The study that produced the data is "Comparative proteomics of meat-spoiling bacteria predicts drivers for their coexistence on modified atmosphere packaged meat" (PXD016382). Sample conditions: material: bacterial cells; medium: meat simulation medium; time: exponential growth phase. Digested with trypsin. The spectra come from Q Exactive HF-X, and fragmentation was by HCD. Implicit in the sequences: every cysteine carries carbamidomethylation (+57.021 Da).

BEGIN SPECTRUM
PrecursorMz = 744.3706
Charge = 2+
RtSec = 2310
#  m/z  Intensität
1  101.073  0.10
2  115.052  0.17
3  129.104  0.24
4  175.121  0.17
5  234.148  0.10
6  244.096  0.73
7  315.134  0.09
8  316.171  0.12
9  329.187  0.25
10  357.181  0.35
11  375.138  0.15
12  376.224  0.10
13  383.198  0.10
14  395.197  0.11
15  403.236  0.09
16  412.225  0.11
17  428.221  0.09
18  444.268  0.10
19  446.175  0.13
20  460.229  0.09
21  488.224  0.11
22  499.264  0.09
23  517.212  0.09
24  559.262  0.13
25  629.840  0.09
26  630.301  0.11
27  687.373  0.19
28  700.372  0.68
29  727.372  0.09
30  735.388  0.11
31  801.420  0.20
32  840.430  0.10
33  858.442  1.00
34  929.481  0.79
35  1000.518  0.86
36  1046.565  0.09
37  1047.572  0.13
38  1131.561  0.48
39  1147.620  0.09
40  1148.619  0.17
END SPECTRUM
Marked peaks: y1 +R 175.12; y3 +VE 403.24; y6 +PAE 700.37; y7 +T 801.42; y8 +G 858.44; y9 +A 929.48; y10 +A 1000.52; y11 +M 1131.56; b2 +GG 115.05; b3 +E 244.10; b4 +I 357.18; b5 +M 488.22; b6 +A 559.26; b7 +A 630.30; y8-H2O 840.43; a4 329.19; a5 460.23; int IMA 316.17
Ranking: {"GGEIMAAGTPAEVER": 0.99}
Modified residues: none | Calculated monoisotopic mass: 1486.7086 Da | Mass error: +12.1 ppm | Share of listed intensity explained: 71% | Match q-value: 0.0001 | Protein: UvrABC system protein A (uvrA, A0A2R7ZYT8) | Species: Carnobacterium divergens | Measured neutral mass: 1486.727 Da | Order taken from the database: P10-E12, V13-E14